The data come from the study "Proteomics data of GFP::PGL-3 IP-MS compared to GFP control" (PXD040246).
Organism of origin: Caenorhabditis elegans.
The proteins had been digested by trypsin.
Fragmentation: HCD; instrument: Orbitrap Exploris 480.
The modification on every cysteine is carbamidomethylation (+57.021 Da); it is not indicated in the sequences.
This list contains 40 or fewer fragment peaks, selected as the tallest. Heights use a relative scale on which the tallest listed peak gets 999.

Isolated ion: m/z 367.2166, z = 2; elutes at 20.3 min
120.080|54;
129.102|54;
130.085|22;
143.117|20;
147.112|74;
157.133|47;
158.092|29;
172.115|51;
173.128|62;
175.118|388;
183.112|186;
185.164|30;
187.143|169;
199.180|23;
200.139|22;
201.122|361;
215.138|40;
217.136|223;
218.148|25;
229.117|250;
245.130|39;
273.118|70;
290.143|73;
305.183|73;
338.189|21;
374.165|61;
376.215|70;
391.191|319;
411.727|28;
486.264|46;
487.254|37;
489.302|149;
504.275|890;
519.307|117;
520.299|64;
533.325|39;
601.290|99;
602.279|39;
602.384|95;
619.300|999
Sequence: MLIASAK (99%)
Formula: C32H60N8O9S
Calculated monoisotopic mass: 732.4204 Da
Taxon: Caenorhabditis elegans
Residues the ladder does not order: none
Ions assigned: [(129.10, "y1-H2O"), (130.09, "y1-NH3"), (147.11, "y1"), (200.14, "y2-H2O"), (201.12, "y2-NH3"), (217.14, "a2"), (218.15, "y2"), (245.13, "b2"), (305.18, "y3"), (376.22, "y4"), (489.30, "y5"), (602.38, "y6")]